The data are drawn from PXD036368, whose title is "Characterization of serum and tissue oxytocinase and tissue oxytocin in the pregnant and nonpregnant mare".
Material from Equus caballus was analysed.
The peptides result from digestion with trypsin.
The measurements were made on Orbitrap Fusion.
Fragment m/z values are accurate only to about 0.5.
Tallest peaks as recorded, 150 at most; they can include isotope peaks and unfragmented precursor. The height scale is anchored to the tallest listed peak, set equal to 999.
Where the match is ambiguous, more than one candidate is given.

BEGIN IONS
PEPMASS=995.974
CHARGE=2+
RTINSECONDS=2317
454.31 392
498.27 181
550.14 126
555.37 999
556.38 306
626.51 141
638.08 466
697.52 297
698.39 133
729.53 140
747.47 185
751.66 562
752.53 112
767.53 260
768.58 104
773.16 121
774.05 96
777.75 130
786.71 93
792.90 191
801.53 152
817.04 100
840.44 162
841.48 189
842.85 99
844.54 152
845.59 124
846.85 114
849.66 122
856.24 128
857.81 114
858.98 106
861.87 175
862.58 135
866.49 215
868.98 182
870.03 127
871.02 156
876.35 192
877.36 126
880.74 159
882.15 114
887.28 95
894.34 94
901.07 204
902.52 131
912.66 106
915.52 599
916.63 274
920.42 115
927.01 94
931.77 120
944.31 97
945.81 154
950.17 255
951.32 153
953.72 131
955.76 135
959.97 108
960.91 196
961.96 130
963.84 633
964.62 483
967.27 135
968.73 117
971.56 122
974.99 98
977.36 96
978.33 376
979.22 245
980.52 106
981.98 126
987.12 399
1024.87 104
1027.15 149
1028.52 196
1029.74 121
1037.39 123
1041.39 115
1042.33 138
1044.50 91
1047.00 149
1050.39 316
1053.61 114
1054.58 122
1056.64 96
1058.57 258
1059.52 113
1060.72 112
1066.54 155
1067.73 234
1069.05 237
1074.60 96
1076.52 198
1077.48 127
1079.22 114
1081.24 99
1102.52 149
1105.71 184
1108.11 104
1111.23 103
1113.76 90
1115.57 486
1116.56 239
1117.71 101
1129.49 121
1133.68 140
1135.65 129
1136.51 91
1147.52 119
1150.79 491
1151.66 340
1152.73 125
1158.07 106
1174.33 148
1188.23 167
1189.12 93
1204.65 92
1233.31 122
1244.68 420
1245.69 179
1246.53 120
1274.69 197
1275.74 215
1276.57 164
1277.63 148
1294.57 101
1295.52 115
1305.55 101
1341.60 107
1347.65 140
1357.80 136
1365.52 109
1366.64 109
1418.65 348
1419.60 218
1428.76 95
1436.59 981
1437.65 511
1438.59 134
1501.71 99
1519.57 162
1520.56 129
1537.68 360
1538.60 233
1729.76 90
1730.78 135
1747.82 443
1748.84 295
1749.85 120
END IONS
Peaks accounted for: 454.31 [y4], 555.37 [y5], 626.51 [y6], 697.52 [y7], 844.54 [y8], 915.52 [y9], 1028.52 [y10], 1115.57 [y11], 1244.68 [y12], 1357.80 [y13], 1428.76 [y14], 876.35 [b8], 1076.52 [b10], 1147.52 [b11], 1294.57 [b12], 1365.52 [b13], 1436.59 [b14], 1537.68 [b15], 1747.82 [b17], 1129.49 [b11-H2O], 1418.65 [b14-H2O], 1729.76 [b17-H2O], 987.12 [precursor-H2O²⁺], 556.38 [y5 13C], 698.39 [y7 13C], 877.36 [b8 13C], 916.63 [y9 13C], 1077.48 [b10 13C], 1116.56 [y11 13C], 1245.69 [y12 13C], 1366.64 [b13 13C], 1419.60 [b14-H2O 13C], 1437.65 [b14 13C], 1538.60 [b15 13C], 1748.84 [b17 13C]
Best hit: GTDEC[Carbamidomethyl]AIESIAM[Oxidation]AATPIPK
Certainty: near certain
PTMs: carbamidomethylation on C5 and oxidation on M12
Matched intensity: 36%
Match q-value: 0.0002
Observed mass: 1989.933 Da
Residues the ladder does not order: G1-C5, P16-I17, P18-K19